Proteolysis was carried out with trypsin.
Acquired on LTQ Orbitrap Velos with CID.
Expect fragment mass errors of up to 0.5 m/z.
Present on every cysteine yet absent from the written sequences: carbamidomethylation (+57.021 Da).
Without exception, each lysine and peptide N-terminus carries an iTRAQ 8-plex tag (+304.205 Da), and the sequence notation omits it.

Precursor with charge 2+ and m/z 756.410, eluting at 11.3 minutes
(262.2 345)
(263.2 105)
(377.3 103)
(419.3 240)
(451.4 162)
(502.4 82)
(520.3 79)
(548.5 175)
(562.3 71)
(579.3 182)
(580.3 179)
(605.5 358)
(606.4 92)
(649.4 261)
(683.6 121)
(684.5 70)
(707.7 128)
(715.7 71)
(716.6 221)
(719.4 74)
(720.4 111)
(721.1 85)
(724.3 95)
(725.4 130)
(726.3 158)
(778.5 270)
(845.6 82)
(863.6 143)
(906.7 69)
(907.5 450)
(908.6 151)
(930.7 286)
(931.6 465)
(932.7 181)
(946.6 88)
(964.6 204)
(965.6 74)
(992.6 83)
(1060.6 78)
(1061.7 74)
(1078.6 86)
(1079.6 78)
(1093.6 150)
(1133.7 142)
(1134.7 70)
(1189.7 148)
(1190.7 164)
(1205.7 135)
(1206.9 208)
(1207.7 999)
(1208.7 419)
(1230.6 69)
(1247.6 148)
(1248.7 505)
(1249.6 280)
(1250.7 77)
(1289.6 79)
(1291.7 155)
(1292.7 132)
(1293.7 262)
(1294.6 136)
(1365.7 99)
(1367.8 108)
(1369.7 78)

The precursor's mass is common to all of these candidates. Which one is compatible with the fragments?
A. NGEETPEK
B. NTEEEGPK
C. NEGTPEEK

Candidate B: NTEEEGPK. Looking at matched b and y ions, we get 9 for A, 13 for B and 10 for C.

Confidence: 99%
Identified fragments:
451.4	y1+
548.5	y2+
605.5	y3+
863.6	y5+
992.6	y6+
1093.6	y7+
419.3	b1+
520.3	b2+
649.4	b3+
778.5	b4+
907.5	b5+
964.6	b6+
845.6	y5-H2O+
502.4	b2-H2O+
946.6	b6-H2O+
606.4	y3+ isotope
908.6	b5+ isotope
965.6	b6+ isotope